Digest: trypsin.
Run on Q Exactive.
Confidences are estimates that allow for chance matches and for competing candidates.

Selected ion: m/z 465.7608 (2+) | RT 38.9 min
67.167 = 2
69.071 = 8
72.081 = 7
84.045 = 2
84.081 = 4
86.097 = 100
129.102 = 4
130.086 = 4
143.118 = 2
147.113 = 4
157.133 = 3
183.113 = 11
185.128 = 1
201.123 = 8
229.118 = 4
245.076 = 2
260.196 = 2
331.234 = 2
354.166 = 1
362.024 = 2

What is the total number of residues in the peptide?
The peptide is 8 residues long.

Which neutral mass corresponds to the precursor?
929.507 Da = 2 × (m/z − 1.00728).

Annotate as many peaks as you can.
y1 = 147.113, y2 = 260.196, y3 = 331.234, b2 = 229.118, y1-H2O = 129.102, y1-NH3 = 130.086, a2 = 201.123, int LA-CO = 157.133, int LA = 185.128, int DE = 245.076, imm E-H2O = 84.045, imm K-NH3 = 84.081, imm L/I = 86.097

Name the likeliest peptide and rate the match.
IDEELALK - confident, 98%

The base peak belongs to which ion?
m/z 86.097 is assigned as imm L/I, that is, the immonium ion of leucine or isoleucine.

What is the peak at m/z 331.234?
That peak, m/z 331.234, is y3: the last 3 residues (ALK), charge 1+.

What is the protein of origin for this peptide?
Small ribosomal subunit protein bS16 (rpsP, A0A0B6AVJ6), residues 51 to 58.

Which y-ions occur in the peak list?
y1, y2 and y3.